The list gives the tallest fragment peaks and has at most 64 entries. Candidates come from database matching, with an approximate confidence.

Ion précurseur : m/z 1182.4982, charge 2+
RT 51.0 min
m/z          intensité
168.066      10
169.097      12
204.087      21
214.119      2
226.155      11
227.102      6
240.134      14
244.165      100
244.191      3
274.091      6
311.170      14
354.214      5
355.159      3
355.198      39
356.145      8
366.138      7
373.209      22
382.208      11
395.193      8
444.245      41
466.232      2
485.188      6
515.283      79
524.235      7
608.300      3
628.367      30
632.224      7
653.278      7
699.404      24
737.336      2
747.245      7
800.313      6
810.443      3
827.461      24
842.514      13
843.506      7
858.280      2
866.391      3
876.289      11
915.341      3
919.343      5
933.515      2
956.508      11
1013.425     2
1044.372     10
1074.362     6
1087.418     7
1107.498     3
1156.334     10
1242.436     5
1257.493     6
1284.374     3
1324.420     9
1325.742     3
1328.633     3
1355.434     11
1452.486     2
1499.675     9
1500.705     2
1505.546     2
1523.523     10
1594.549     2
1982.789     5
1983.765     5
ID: AAAPAPEEEM[Oxidation]DEC[Trioxidation]EQALAAEPK
Match probability: 0.90
Theoretical neutral mass: 2362.9781 Da
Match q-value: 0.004
From protein: Elongation factor 1-gamma (EEF1G, P26641)
Residues: 254-275
Protein's organism: Homo sapiens
Neutral mass: 2362.982 Da
Residues the ladder does not order: P6-E7, D11-E12, P21-K22
Fragment assignments: {"y2": 244.165, "y3": 373.209, "y4": 444.245, "y5": 515.283, "y6": 628.367, "y7": 699.404, "y8": 827.461, "y9": 956.508, "y10": 1107.498, "y17": 1982.789, "b3": 214.119, "b4": 311.170, "b5": 382.208, "b7": 608.300, "b9": 866.391, "b10": 1013.425, "b12": 1257.493, "y2-H2O": 226.155, "y3-H2O": 355.198, "y8-NH3": 810.443, "a5": 354.214, "int AP": 169.097, "int PE": 227.102, "int AAP": 240.134, "int PEE": 356.145, "int PAPE": 395.193, "int PEEE": 485.188, "int PAPEE": 524.235, "int PEEEM[Oxidation]": 632.224, "int PAPEEE": 653.278, "int PEEEM[Oxidation]D": 747.245}

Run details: Species sampled: Homo sapiens. Protein cleavage by trypsin. For these measurements the instrument was Q Exactive Plus and fragmentation was done by HCD.